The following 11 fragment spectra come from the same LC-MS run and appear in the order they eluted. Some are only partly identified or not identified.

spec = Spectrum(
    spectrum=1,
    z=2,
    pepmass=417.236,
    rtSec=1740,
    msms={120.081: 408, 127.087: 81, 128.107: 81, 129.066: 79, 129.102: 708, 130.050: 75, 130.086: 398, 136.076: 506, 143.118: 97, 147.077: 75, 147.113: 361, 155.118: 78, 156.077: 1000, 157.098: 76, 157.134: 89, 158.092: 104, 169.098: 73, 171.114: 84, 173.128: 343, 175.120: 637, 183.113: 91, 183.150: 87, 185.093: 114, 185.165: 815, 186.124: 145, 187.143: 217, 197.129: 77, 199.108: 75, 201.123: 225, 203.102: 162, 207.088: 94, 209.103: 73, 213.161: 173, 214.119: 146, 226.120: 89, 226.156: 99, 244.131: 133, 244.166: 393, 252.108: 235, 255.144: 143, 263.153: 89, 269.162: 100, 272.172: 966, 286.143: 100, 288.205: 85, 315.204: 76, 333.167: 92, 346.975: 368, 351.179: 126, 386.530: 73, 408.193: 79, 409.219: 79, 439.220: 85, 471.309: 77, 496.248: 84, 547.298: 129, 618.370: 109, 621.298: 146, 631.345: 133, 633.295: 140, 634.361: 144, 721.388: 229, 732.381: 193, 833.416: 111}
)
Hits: unknown

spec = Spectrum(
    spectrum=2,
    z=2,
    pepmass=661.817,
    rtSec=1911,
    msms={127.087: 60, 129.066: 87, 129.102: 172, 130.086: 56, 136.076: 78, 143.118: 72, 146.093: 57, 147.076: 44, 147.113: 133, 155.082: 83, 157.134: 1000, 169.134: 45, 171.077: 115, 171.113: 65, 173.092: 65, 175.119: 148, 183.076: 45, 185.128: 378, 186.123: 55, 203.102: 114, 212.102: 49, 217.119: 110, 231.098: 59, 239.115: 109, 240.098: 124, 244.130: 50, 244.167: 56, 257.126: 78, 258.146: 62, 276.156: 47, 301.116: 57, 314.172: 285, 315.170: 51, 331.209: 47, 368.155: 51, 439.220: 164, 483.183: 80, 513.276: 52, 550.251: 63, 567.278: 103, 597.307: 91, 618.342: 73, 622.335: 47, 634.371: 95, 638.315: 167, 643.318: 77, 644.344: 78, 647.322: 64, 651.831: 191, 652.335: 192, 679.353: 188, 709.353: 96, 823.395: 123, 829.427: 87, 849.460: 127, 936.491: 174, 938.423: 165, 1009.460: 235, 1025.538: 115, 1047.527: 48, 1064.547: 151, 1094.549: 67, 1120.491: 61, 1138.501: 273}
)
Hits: no confident match

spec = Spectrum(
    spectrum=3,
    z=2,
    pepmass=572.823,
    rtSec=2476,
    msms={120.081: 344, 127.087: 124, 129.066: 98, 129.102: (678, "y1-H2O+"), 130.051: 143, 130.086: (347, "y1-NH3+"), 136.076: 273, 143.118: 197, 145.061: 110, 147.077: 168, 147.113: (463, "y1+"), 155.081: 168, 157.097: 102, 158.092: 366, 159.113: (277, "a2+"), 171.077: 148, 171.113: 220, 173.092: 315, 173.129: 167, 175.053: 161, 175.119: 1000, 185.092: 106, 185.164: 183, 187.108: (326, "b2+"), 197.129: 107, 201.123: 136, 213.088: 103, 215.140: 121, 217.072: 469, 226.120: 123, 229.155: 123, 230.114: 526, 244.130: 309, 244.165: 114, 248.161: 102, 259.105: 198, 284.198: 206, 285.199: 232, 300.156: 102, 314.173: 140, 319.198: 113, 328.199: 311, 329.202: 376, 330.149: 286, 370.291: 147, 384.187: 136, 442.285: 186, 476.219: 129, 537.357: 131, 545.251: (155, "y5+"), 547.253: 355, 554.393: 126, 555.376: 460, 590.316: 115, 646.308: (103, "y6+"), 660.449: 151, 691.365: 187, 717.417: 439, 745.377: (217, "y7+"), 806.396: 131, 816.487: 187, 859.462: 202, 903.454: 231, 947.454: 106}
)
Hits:
  SVLVVTPDGEK at M+1 (65%)

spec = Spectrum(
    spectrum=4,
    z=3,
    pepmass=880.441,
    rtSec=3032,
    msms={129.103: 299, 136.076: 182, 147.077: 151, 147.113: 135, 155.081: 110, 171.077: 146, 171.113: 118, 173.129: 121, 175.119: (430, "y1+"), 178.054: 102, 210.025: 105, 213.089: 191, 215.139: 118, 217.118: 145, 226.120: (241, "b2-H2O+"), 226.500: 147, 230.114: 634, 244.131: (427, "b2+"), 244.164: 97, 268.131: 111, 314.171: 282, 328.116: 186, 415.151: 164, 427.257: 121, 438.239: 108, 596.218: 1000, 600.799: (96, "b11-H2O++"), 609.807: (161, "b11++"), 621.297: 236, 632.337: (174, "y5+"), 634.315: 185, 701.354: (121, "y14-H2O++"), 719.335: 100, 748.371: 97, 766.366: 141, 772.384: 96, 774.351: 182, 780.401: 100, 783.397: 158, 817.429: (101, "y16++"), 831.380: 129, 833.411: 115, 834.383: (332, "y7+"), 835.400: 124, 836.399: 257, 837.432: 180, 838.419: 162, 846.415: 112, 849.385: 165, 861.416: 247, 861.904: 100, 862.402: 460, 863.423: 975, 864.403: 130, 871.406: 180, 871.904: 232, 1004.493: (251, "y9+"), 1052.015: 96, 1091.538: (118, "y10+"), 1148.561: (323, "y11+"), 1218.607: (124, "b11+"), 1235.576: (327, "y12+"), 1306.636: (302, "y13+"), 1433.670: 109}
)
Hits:
  DKSTNKDQSITIASGSGLSDSEIQR at M+2 (90%)

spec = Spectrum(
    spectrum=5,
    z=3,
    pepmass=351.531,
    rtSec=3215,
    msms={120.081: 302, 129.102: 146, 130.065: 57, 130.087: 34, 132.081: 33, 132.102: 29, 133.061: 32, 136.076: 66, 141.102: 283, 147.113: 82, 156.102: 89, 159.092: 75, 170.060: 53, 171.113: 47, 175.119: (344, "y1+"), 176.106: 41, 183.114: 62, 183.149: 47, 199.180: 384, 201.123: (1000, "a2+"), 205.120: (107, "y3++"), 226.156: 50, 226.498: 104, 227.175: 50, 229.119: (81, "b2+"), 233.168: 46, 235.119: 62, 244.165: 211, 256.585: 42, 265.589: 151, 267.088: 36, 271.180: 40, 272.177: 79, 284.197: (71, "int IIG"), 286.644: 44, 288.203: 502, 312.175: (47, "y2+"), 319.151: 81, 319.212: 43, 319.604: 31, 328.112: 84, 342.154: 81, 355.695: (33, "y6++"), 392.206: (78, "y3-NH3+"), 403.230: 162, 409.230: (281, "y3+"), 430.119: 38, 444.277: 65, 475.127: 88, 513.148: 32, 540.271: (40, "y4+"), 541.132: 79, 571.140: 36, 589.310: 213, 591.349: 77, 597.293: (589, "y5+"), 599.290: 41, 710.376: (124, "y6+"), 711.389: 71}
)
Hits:
  DIIIGMPHR at M+1 (99%)

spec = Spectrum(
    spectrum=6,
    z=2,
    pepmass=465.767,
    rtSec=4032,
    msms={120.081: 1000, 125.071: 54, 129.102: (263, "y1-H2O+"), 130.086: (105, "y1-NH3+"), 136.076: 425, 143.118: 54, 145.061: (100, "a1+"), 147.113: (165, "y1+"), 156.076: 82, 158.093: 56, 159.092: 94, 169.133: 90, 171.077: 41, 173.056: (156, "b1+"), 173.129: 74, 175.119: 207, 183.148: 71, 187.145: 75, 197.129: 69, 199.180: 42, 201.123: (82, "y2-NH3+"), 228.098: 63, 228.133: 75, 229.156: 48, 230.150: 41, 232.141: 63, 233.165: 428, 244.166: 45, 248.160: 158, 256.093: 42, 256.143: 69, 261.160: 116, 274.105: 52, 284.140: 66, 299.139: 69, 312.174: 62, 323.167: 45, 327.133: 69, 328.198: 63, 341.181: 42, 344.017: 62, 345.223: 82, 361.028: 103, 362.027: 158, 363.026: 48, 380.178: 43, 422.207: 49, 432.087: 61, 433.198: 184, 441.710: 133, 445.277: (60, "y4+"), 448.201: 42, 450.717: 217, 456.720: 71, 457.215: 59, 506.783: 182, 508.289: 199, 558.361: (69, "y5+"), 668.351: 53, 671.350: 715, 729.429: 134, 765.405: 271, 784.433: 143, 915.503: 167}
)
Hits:
  (+43.01)-ESLLNIAK (20%)
  (+43.01)-ESLINIAK (20%)
The sequence fits with Ile and with Leu.

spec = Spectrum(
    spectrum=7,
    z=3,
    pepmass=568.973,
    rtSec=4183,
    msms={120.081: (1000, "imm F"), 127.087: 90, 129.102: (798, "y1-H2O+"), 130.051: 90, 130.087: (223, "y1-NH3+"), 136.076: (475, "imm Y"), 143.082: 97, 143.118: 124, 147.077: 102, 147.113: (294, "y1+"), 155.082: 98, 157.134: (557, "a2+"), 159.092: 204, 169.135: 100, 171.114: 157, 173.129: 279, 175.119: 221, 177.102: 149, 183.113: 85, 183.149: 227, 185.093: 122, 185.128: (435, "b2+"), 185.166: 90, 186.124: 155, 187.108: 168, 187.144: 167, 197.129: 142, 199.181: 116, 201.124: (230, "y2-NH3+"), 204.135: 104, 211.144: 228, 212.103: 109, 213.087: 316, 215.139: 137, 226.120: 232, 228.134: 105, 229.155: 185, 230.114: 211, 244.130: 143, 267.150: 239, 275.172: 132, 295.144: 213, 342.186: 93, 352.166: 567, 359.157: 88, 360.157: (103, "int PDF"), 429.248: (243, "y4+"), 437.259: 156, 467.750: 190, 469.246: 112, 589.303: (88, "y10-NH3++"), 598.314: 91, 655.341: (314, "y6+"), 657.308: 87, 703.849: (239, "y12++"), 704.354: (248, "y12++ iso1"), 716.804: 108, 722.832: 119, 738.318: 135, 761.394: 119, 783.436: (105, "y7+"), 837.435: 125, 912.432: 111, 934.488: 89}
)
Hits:
  ALLPDFTYKPEPNAK at M+1 (90%)

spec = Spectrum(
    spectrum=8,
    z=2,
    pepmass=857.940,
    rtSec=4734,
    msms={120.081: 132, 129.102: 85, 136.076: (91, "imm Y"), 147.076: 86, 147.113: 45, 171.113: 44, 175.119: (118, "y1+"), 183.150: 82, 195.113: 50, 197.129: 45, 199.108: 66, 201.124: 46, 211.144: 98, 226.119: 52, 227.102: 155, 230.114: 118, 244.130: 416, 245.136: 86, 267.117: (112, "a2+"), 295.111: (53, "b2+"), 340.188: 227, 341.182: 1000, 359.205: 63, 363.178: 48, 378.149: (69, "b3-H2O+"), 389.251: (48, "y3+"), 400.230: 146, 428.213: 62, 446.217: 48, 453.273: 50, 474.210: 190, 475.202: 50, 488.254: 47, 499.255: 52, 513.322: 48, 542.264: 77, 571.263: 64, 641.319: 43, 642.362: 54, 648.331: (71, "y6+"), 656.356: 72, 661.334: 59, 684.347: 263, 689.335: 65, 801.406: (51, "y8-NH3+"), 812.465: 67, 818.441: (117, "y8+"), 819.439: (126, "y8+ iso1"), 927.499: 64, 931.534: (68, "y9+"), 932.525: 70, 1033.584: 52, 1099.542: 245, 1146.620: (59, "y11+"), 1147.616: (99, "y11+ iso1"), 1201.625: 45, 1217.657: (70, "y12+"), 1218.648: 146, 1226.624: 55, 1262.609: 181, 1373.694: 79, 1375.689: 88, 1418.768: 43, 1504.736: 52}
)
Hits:
  MYTVANTLGISGDTIR at M+3 (45%)
  MYTVAN(+0.98)TLGISGDTIR at M+2 (45%)
The extra dalton could be deamidation or an isotope peak.

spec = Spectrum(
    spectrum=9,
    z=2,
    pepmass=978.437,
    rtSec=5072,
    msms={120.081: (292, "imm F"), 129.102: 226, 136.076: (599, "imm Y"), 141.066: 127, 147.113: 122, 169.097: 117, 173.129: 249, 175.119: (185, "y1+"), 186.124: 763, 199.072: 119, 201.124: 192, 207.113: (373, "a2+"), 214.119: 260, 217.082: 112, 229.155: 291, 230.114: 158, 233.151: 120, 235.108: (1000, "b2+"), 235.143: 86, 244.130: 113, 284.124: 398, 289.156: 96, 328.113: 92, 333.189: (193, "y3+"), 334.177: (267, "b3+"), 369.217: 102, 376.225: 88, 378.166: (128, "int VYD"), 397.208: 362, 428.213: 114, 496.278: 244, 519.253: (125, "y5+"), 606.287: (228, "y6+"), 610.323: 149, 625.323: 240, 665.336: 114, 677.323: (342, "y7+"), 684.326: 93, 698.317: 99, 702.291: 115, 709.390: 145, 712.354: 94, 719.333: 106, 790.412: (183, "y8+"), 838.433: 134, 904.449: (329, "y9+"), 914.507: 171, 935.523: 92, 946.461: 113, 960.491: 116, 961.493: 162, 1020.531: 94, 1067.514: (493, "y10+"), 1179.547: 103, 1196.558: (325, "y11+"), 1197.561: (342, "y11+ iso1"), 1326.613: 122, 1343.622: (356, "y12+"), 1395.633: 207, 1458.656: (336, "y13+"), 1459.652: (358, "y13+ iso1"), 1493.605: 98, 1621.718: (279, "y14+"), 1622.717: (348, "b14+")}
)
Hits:
  YAVYDFEYNLASGEGTR at M+1 (45%)

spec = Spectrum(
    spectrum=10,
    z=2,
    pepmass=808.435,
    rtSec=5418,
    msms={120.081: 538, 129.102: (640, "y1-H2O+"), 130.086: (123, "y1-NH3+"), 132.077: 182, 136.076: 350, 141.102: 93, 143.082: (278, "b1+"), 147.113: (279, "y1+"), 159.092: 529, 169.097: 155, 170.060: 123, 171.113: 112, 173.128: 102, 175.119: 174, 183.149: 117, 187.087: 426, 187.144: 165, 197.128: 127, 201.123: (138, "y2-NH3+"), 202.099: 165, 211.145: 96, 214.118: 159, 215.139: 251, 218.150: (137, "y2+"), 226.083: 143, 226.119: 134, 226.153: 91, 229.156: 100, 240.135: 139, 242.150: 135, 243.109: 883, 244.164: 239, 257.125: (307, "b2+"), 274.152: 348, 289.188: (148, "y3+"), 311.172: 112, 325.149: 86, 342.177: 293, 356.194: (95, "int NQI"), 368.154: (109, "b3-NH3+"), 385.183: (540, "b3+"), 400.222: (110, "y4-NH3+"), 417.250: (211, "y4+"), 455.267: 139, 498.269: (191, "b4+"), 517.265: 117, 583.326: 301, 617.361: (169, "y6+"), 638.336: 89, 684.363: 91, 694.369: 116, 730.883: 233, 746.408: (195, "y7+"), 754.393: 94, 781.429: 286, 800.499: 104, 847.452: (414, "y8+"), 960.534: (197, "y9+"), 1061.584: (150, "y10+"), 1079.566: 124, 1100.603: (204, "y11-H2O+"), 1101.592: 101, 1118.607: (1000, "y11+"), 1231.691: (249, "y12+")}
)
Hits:
  (+43.01)-VNQIGTLTESIQAAK (85%)

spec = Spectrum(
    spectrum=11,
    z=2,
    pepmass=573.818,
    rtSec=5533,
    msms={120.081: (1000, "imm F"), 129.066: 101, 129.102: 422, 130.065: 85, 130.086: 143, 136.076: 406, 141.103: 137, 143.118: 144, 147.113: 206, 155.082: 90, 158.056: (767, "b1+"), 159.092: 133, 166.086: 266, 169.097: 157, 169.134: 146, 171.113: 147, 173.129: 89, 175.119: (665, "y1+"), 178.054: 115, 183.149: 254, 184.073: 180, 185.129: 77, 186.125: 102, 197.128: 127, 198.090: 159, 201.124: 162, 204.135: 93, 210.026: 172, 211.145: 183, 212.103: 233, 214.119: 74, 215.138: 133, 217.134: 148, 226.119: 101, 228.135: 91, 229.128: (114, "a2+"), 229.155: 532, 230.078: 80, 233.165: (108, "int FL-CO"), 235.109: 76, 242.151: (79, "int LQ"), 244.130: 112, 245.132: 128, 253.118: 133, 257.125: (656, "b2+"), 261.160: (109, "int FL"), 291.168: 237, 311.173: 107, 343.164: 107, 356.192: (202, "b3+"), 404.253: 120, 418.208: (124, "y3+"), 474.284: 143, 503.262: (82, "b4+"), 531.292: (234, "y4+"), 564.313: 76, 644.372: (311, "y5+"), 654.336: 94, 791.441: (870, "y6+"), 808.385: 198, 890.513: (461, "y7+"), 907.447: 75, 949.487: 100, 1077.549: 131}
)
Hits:
  (+43.01)-NVVFLLQDR (90%)

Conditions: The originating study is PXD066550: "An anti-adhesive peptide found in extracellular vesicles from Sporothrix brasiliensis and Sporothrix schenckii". Taxonomy: Sporothrix sp. EVs lyophilized, bead-lysed in 8 M urea, reduced (DTT), alkylated (iodoacetamide), trypsin-digested, stage-tip desalted; nanoLC C18 90-min gradient on Orbitrap Exploris 480, DDA with HCD. Proteins were proteolysed with trypsin. Acquired on Orbitrap Exploris 480 with HCD.